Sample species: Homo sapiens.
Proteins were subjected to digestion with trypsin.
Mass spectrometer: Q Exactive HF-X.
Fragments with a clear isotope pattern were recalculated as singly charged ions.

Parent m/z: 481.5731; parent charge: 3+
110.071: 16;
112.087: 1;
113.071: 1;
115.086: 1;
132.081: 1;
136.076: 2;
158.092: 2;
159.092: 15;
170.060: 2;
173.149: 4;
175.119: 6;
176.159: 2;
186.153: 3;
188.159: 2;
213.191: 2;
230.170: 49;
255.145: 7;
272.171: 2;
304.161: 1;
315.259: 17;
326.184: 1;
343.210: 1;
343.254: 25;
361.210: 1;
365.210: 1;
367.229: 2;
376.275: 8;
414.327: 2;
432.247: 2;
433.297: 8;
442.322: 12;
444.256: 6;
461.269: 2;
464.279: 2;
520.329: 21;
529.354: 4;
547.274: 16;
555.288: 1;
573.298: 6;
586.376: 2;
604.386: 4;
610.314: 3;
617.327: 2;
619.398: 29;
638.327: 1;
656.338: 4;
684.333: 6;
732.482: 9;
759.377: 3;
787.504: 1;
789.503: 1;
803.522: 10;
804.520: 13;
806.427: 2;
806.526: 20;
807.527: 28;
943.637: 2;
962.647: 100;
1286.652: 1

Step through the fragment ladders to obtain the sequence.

The 3+ precursor ion, m/z 481.5731, has neutral mass 1441.697 Da.

y series, read from the C-terminus, starting from water plus a proton (19.018):
y1 175.119: +156.101 = R
y2 272.171: +97.052 = P
y3 343.210: +71.039 = A
y4 444.256: +101.046 = T
y5 573.298: +129.042 = E
y6 759.377: +186.079 = W
Beyond the last y ion, up to the whole peptide (MH+): 683.33 = an unresolved gap

Stepping through the b ions from the N-terminus, beginning from a proton (1.007):
b1 361.210: +360.203 = M with the terminal +229.16
b2 432.247: +71.037 = A
b3 547.274: +115.027 = D
b4 684.333: +137.059 = H

With a calculated mass of 1441.698 Da, [TMT6plex]-MADHWETAPR is the matched peptide.

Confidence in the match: 0.99
Assigned peaks:
mz,ion
110.071,imm(H)
112.087,imm(R-NH3)
158.092,y1-NH3
159.092,imm(W)
175.119,y1
230.170,tag ion
255.145,y2-NH3
272.171,y2
326.184,y3-NH3
343.210,y3
361.210,b1
432.247,b2
444.256,y4
547.274,b3
555.288,y5-H2O
573.298,y5
656.338,a4
684.333,b4
759.377,y6